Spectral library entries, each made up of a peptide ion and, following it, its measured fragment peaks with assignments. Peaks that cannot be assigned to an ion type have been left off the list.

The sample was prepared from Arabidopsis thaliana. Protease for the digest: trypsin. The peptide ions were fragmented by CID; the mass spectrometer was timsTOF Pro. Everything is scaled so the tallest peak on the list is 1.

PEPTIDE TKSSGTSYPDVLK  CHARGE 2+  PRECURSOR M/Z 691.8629
1. 230.155=0.21 <b2>
2. 317.183=0.16 <b3>
3. 461.239=0.22 <b5>
4. 571.354=0.69 <y5>
5. 649.321=0.07 <b7>
6. 682.857=0.38 <precursor-H2O++>
7. 734.415=0.09 <y6>
8. 812.383=0.19 <b8>
9. 821.451=0.19 <y7>
10. 1066.552=0.14 <y10>
11. 1123.533=0.07 <b11>
12. 1153.573=0.25 <y11>
13. 1281.680=1.00 <y12>
Confidence: 99%

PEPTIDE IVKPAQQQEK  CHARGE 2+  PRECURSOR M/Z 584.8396
1. 228.172=0.02 <internal-VK>
2. 297.160=0.02 <internal-PAQ>
3. 387.184=0.02 <y3-NH3>
4. 404.213=0.02 <y3>
5. 438.305=0.02 <b4>
6. 469.765=0.05 <y8-H2O++>
7. 509.337=0.03 <b5>
8. 514.233=0.01 <internal-QQQE>
9. 514.262=0.01 <y4-H2O>
10. 515.249=0.03 <y4-NH3>
11. 519.789=0.01 <y9-NH3++>
12. 528.303=0.06 <y9++>
13. 553.281=0.02 <internal-PAQQQ>
14. 576.341=0.03 <precursor-NH3++>
15. 642.323=0.01 <y5-H2O>
16. 643.324=0.05 <y5-NH3>
17. 660.344=0.05 <y5>
18. 731.373=0.07 <y6>
19. 810.433=0.06 <y7-H2O>
20. 811.384=0.03 <y7-NH3>
21. 828.433=1.00 <y7>
22. 956.531=0.46 <y8>
Confidence: 99%

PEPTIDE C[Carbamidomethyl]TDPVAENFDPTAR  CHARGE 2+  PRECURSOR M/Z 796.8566
1. 359.099=0.04 <b3-H2O>
2. 377.116=0.38 <b3>
3. 444.263=0.20 <y4>
4. 474.165=0.09 <b4>
5. 545.244=0.07 <a5>
6. 555.237=0.02 <b5-H2O>
7. 559.294=0.23 <y5>
8. 573.243=0.38 <b5>
9. 608.811=0.40 <y11++>
10. 644.286=0.28 <b6>
11. 666.328=0.11 <y12++>
12. 706.363=0.04 <y6>
13. 773.318=0.05 <b7>
14. 803.390=0.02 <y7-NH3>
15. 820.404=0.29 <y7>
16. 887.357=0.06 <b8>
17. 949.435=0.11 <y8>
18. 1020.485=0.72 <y9>
19. 1119.537=0.04 <y10>
20. 1216.607=0.14 <y11>
21. 1592.716=1.00 <precursor>
Confidence: 99%